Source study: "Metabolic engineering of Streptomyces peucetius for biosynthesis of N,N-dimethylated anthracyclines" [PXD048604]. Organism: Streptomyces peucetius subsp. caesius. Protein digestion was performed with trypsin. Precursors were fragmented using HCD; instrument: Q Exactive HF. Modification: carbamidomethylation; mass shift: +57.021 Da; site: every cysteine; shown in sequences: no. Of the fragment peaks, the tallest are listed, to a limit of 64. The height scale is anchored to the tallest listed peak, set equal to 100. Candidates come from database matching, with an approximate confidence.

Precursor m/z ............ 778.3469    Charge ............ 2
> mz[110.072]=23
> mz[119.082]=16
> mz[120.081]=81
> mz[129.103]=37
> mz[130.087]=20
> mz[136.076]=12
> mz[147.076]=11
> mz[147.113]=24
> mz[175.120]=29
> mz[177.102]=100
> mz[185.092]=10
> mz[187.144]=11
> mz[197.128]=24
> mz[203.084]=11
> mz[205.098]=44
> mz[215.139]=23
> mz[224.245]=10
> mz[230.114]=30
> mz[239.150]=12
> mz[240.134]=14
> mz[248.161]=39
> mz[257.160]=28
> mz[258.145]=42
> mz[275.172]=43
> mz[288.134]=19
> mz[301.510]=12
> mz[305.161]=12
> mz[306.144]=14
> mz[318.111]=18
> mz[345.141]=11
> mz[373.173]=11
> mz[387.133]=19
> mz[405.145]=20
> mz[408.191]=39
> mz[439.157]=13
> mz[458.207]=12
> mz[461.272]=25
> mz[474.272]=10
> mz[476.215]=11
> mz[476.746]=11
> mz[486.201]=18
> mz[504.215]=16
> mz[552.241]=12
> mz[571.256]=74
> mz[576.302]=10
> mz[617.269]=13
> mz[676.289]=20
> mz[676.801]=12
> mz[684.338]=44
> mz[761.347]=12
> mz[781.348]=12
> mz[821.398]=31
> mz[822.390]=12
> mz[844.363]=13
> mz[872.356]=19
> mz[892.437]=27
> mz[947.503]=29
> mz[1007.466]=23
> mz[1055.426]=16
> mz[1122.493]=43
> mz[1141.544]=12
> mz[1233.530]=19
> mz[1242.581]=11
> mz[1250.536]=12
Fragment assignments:
- y1, 147.113
- y2, 248.161
- y3, 408.191
- y4, 571.256
- y5, 684.338
- y6, 821.398
- y7, 892.437
- y8, 1007.466
- y9, 1122.493
- y10, 1250.536
- b2, 205.098
- b3, 306.144
- b8, 872.356
- y1-H2O, 129.103
- y1-NH3, 130.087
- y10-NH3, 1233.530
- y10-NH3²⁺, 617.269
- b3-H2O, 288.134
- a2, 177.102
- a8, 844.363
- int. TQ, 230.114
- int. TQD, 345.141
- int. DDAH, 439.157
- H immonium, 110.072
- F immonium, 120.081
- Y immonium, 136.076
Match: GFTQDDAHIYCTK - 0.99
Bonds covered: 11 of 12
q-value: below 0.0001
Protein: Threonine--tRNA ligase (thrS, A0ABY6I2I6)
Species: Streptomyces peucetius
Measured neutral mass: 1554.679 Da